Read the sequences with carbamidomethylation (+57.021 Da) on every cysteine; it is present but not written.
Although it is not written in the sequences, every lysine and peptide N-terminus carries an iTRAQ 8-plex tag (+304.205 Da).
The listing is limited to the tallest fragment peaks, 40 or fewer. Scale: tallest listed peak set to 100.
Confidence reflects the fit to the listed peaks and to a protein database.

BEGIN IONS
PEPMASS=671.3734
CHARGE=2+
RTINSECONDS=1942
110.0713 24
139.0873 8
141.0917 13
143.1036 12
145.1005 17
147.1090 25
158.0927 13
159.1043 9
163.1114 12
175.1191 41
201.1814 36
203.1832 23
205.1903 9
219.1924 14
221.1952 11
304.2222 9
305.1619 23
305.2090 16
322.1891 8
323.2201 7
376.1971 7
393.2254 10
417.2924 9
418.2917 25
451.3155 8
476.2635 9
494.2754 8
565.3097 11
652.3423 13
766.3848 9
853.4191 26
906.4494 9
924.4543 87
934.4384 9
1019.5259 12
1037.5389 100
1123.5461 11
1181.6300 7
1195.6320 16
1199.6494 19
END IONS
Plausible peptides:
1. IASNSATAFR [0.99]
PTMs: only the fixed ones; Theoretical neutral mass: 1340.7355 Da; Precursor error: -2.4 ppm; Intensity explained: 37%; Bond coverage: 9 of 9; Precursor neutral mass: 1340.732 Da; Order not shown by the fragments: none
Fragment assignments: 175.1191 [y1] | 322.1891 [y2] | 393.2254 [y3] | 494.2754 [y4] | 565.3097 [y5] | 652.3423 [y6] | 766.3848 [y7] | 853.4191 [y8] | 924.4543 [y9] | 158.0927 [y1-NH3] | 305.1619 [y2-NH3] | 376.1971 [y3-NH3] | 476.2635 [y4-H2O] | 906.4494 [y9-H2O]

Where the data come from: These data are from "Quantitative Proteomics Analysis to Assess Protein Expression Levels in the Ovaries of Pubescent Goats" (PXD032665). Sample species: Capra hircus. Recorded for this sample: strain: Anhui white goat; material: ovary; itraq mix: prepubertal and pubertal ovaries. The proteins underwent trypsin digestion. Mass spectrometer: Q Exactive HF.